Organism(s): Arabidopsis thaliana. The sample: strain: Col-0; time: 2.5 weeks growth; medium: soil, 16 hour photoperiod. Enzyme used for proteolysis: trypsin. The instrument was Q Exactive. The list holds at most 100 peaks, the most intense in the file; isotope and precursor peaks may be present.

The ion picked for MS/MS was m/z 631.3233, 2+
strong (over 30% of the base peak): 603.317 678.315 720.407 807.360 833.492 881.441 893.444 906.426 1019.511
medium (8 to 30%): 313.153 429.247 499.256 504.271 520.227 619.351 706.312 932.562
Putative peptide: LEIVEC[Propionamide]DLEK, 90%
PTMs: propionamide on C6
Chemical formula: C54H92N12O20S
Intensity explained: 46%
Measured neutral mass: 1260.632 Da
Order taken from the database: L1-E2, D7-K10
Assignments: 504.27 y4, 678.32 y5, 807.36 y6, 906.43 y7, 1019.51 y8